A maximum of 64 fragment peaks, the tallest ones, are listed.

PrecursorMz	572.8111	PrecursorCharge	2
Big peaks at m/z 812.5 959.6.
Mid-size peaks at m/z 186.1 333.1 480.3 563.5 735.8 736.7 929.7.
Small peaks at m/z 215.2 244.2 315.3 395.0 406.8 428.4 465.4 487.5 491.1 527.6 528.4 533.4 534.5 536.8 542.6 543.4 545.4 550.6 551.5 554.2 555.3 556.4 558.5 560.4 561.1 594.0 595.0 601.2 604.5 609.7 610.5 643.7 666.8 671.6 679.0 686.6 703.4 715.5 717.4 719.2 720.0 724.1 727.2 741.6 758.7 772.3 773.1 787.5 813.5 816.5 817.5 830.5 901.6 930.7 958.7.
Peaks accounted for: y7 at 812.5; y8 at 959.6; y8(2+) at 480.3; parent-H2O(2+) at 563.5; b3 at 333.1; b2 at 186.1; b8 at 901.6; b7 at 830.5; b6 at 717.4; y6 at 715.5; y4 at 428.4; y2 at 244.2; y7 M+1 at 813.5
Possible sequences: {"(+57.02)-GAFPTWLAPK": "weak"}
Observed mass: 1143.608 Da

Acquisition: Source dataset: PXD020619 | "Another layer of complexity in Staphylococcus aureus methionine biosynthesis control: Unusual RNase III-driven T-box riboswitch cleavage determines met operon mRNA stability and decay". Species: Staphylococcus aureus subsp. aureus str. Newman. Conditions of this sample: strain: Newman; material: cells; medium: chemically defined medium without methionine; treatment: methionine addition after methionine deprivation; dose: 10 mM methionine; time: 240 min after methionine addition; method: Orbitrap Elite, label-free. The proteins had been digested by trypsin. Dissociation method: CID. Fragment tolerance: 0.5 m/z.